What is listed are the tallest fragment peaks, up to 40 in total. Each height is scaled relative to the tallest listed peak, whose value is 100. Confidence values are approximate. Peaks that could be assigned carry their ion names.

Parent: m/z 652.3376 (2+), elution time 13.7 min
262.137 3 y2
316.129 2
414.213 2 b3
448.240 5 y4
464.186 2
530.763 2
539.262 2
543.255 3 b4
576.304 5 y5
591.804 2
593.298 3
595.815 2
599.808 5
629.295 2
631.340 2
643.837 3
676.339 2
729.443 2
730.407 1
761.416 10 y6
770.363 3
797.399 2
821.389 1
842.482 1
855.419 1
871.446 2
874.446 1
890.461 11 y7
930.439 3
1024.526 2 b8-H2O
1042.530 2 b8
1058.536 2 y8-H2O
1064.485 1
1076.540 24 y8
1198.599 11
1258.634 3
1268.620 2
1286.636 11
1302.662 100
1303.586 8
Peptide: NLWEK[+57.0215]QSVDK
Confidence: high
Mods: carbamidomethylation on K5
Elemental formula: C57H90N16O19
Matched intensity: 27%
Cleavages seen: 6 of 9
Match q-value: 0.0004
Organism: Mus musculus
Precursor neutral mass: 1302.661 Da
Residues whose order the peaks leave open: N1-L2, S7-V8, D9-K10

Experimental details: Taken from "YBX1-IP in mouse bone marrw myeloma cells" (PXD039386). Material from Mus musculus was analysed. Experimental condition: material: bone marrow myeloma cells; treatment: immunoprecipitation with anti-YBX1 antibody; extract: YBX1 immunoprecipitate, in-gel trypsin digest. Digest: trypsin. Instrument = Q Exactive HF; fragmentation = CID.